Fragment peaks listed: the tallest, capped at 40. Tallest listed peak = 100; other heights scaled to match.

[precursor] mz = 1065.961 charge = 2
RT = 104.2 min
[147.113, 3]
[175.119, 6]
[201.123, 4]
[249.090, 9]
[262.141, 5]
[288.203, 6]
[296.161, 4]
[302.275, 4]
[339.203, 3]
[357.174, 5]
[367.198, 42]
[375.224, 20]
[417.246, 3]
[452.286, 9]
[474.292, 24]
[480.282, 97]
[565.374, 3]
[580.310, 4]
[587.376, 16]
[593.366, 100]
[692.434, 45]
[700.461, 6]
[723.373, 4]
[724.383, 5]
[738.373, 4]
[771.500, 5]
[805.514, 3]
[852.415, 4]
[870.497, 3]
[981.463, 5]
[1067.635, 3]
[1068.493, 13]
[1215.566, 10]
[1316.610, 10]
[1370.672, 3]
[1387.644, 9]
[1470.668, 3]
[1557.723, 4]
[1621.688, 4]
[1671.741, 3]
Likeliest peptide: M[Oxidation]TFNSM[Oxidation]ATFSENSAYELR
P(correct): 0.99
Modified residues: oxidation on M1 and oxidation on M6
Formula: C90H135N23O33S2
Intensity explained: 17%
Source protein: Asn/thr-rich large protein family protein (Esi_0024_0055, D8LJ44)
Taxon: Ectocarpus siliculosus
Assigned peaks: 175.119 y1 | 249.090 b2 | 288.203 y2 | 417.246 y3 | 580.310 y4 | 738.373 y6 | 852.415 y7 | 981.463 y8 | 1068.493 y9 | 1215.566 y10 | 1316.610 y11 | 1387.644 y12 | 1557.723 y14-CH4SO

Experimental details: Organism(s): Ectocarpus siliculosus. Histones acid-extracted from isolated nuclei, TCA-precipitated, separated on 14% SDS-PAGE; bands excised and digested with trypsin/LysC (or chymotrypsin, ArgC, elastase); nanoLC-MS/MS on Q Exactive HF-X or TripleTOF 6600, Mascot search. Conditions of this sample: strain: Ec32; material: histones from isolated nuclei; extract: acid-extracted histones, SDS-PAGE gel band, protease digest. Proteins were subjected to digestion with trypsin. Data were collected with HCD fragmentation on Q Exactive HF-X.